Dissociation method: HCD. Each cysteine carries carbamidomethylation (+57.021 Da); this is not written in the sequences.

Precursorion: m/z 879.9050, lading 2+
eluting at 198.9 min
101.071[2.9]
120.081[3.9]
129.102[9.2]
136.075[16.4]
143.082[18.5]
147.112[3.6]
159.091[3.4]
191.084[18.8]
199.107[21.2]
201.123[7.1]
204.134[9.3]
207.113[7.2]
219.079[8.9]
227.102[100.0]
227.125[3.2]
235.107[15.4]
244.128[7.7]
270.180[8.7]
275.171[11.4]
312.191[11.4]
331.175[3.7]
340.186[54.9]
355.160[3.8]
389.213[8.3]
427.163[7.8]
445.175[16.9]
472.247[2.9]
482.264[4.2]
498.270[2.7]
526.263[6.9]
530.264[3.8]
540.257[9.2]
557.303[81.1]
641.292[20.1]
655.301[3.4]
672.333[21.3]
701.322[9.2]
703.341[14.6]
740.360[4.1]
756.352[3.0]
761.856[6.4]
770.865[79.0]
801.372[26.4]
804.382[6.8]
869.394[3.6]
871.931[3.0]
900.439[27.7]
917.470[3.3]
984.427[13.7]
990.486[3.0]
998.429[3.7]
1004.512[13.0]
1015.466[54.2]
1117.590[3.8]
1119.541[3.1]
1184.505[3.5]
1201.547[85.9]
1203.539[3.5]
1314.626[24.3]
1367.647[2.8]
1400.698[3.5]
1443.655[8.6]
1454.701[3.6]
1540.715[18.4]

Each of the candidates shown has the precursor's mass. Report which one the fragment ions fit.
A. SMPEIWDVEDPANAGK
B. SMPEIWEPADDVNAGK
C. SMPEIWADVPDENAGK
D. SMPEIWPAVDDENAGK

A
Ion matches (b and y): 15 for A, 12 for B, 12 for C and 12 for D.

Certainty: secure
Fragment matches: int PE 227.10; y11 1201.55; y6 557.30; y14++ 770.87; int PEI 340.19; y10 1015.47; y9 900.44; y8 801.37; y12 1314.63; y7 672.33; int PE-CO 199.11; int PEIWD 641.29; a2 191.08; y14 1540.72; b4 445.18; y3 275.17; y2 204.13; y1-H2O 129.10; b2 219.08; y4 389.21; b4-H2O 427.16; int PEIW 526.26; y14-H2O++ 761.86; int PEIWDV 740.36; y1 147.11; y7-NH3 655.30; imm W 159.09